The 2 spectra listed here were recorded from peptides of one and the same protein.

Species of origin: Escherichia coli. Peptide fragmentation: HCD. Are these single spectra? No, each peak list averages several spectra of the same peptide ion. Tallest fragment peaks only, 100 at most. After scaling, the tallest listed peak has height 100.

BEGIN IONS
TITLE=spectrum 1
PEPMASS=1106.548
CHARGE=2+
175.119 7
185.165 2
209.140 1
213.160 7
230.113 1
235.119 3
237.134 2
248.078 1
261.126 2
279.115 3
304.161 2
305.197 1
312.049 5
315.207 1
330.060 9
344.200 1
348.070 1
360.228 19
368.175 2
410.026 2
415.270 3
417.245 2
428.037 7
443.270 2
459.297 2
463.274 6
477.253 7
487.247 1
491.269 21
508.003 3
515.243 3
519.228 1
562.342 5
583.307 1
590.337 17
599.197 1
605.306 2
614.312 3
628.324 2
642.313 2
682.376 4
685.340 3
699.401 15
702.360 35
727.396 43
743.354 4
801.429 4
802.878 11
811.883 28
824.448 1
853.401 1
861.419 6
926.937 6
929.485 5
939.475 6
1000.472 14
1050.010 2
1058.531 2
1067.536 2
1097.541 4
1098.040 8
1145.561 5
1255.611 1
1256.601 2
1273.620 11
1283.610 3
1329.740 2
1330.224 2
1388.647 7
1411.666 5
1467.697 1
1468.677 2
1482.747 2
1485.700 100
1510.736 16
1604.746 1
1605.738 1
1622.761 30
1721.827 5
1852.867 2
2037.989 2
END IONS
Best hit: IVFMVHPDQSEQVPGMIER
Certainty: 99%
Fragment annotation:
ion	m/z
y1	175.119
a2	185.165
internal VH-CO	209.140
b2	213.160
internal HP	235.119
internal VH	237.134
internal FM	279.115
y2	304.161
b3	360.228
internal MVH	368.175
y3	417.245
a4	463.274
internal VFMV	477.253
b4	491.269
internal FMVH	515.243
a5	562.342
b5	590.337
y5	605.306
b11^2+	642.313
y6-NH3	685.340
a6	699.401
y6	702.360
b6	727.396
y13^2+	743.354
y7	801.429
y14-H2O^2+	802.878
y14^2+	811.883
b7	824.448
y15^2+	861.419
y16^2+	926.937
y8	929.485
b8	939.475
y17^2+	1000.472
y18^2+	1050.010
y9	1058.531
b9	1067.536
prec-H2O^2+	1097.541
prec-NH3^2+	1098.040
y10	1145.561
y11-H2O	1255.611
y11-NH3	1256.601
y11	1273.620
b11	1283.610
y12	1388.647
b12	1411.666
y13-H2O	1467.697
y13-NH3	1468.677
a13	1482.747
y13	1485.700
b13	1510.736
y14-H2O	1604.746
y14-NH3	1605.738
y14	1622.761
y15	1721.827
y16	1852.867
b18	2037.989

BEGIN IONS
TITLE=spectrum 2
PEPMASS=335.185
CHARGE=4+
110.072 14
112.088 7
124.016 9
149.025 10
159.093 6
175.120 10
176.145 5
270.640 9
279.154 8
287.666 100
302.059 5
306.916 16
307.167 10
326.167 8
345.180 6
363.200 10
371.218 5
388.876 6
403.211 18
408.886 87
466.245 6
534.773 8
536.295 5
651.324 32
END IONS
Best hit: IHRLEDWGRR
Certainty: 99%
Fragment annotation:
ion	m/z
imm. H	110.072
imm. R-NH3	112.088
imm. W	159.093
y1	175.120
y4-NH3^2+	279.154
y4^2+	287.666
y9^4+	306.916
y9^4+ iso1	307.167
y5^2+	345.180
y8^3+	363.200
y3-NH3	371.218
y9^3+	408.886
y7^2+	466.245
internal HRLE	536.295

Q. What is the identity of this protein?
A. Small ribosomal subunit protein bS6 (rpsF, P02358).

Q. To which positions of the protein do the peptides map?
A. IVFMVHPDQSEQVPGMIER (6-24), IHRLEDWGRR (36-45).

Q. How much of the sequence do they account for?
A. Covered: 29 of 135 residues = 21%.